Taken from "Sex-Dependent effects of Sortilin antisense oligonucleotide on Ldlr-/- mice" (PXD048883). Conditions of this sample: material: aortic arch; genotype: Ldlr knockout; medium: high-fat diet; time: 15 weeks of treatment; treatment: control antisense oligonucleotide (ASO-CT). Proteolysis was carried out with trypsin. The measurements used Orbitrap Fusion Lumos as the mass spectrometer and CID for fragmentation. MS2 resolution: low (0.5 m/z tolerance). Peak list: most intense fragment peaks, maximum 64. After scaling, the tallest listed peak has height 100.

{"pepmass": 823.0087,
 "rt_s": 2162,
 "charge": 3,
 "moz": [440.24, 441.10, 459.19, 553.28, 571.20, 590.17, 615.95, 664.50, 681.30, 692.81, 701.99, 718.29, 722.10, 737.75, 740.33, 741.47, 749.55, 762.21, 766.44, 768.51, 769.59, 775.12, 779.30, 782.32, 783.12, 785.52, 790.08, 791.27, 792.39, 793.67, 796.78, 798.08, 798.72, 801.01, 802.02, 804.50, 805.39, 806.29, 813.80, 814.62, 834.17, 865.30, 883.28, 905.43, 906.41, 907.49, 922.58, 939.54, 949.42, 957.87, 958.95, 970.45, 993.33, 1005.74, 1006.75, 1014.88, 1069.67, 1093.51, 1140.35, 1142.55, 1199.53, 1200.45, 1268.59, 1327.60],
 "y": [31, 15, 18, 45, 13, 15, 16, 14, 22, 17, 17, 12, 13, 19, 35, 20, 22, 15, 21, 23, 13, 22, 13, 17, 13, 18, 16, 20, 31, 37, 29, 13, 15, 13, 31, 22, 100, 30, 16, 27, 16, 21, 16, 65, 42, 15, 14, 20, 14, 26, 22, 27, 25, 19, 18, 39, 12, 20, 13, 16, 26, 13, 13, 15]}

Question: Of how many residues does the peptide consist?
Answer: It contains 23 residues.

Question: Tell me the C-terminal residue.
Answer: The residue is valine (V).

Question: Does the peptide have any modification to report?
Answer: Yes, this peptide carries oxidation on M7 and oxidation on M9.

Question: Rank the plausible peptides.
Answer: MQAQMQM(ox)QM(ox)QGGDSDSGALGQHV (85%) or MQAQM(ox)QMQM(ox)QGGDSDSGALGQHV (5%)
Positional isomers that this scan does not fully resolve.

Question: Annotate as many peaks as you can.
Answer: 440.24 -> y4, 459.19 -> b4, 553.28 -> y5, 590.17 -> b5, 664.50 -> y14^2+, 681.30 -> y7, 718.29 -> b6, 737.75 -> y15^2+, 740.33 -> b13-H2O^2+, 749.55 -> b13^2+, 768.51 -> y8, 769.59 -> y8 isotope, 802.02 -> y16^2+, 865.30 -> b7, 883.28 -> y9, 922.58 -> b17^2+, 939.54 -> y18^2+, 957.87 -> b18^2+, 970.45 -> y10, 993.33 -> b8, 1014.88 -> b19^2+, 1140.35 -> b9, 1142.55 -> y12, 1199.53 -> y13, 1200.45 -> y13 isotope, 1268.59 -> b10, 1327.60 -> y14

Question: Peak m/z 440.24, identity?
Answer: The m/z 440.24 peak is y4, meaning the last 4 residues (GQHV), charge 1+.